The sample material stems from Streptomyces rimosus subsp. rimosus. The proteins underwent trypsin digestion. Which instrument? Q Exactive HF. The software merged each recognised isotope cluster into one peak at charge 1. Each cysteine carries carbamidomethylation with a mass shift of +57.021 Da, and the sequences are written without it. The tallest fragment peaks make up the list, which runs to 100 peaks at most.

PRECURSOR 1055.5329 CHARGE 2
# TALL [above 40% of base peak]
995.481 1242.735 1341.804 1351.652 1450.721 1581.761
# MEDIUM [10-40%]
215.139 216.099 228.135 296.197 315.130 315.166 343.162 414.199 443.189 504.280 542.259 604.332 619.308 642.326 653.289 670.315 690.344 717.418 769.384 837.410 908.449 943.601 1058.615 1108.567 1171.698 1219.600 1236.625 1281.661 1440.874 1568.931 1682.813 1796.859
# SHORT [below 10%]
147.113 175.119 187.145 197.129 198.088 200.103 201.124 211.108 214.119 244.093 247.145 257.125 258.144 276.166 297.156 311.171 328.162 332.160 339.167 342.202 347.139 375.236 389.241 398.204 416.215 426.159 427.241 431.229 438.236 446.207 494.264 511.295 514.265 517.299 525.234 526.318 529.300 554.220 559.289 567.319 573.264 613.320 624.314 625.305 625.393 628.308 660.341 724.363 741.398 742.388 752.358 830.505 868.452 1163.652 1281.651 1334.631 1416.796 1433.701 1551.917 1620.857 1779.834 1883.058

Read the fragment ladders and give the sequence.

Given a precursor m/z of 1055.5329 and a charge of 2+, the neutral mass equals 2109.051 Da.

The y series is read from the C-terminus and starts from water plus a proton (19.018):
y1 175.119: +156.101 = R
y2 276.166: +101.047 = T
y3 375.236: +99.070 = V
y4 504.280: +129.044 = E
y5 619.308: +115.028 = D
y6 690.344: +71.036 = A
y7 837.410: +147.066 = F
y8 908.449: +71.039 = A
y9 995.481: +87.032 = S
y10 1108.567: +113.086 = L/I
y11 1236.625: +128.058 = Q
y12 1351.652: +115.027 = D
y13 1450.721: +99.069 = V
y14 1581.761: +131.040 = M
y15 1682.813: +101.052 = T
y16 1796.859: +114.046 = N
From the last y ion to the intact peptide (MH+): 313.20 = a stretch of undetermined residues

With a proton (1.007) as the starting point, the b ladder from the N-terminus reads:
b2 215.139: +214.132 = maybe L/I + T; order not shown
b? 529.300: +314.161 = maybe K + W; order not shown
b? 660.341: +131.041 = M

From b 215.139, y 1796.859 and the neutral mass: 99.07 = V

What the steps support is <214.132>VNTMVDQLSAFADEVTR; they leave the rest open. L is written for L/I.

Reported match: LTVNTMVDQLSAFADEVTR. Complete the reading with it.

214.132: LT, 214.132 by calculation
Its calculated mass is 2109.041 Da, and the precursor gives 2109.051.

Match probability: 0.99
Interpreted peaks: 175.119 is y1; 187.145 is a2; 197.129 is b2-H2O; 198.088 is internal NT-H2O; 201.124 is internal TV; 214.119 is internal VN; 215.139 is b2; 216.099 is internal NT; 244.093 is internal DQ; 276.166 is y2; 296.197 is b3-H2O; 297.156 is internal TVN-H2O; 315.166 is internal TVN; 343.162 is internal VDQ; 347.139 is internal NTM; 375.236 is y3; 416.215 is internal TVNT; 446.207 is internal VNTM; 504.280 is y4; 529.300 is b5; 619.308 is y5; 642.326 is b6-H2O; 660.341 is b6; 690.344 is y6; 741.398 is b7-H2O; 742.388 is b7-NH3; 837.410 is y7; 908.449 is y8; 995.481 is y9; 1108.567 is y10; 1219.600 is y11-NH3; 1236.625 is y11; 1334.631 is y12-NH3; 1351.652 is y12; 1433.701 is y13-NH3; 1450.721 is y13; 1581.761 is y14; 1682.813 is y15; 1779.834 is y16-NH3; 1796.859 is y16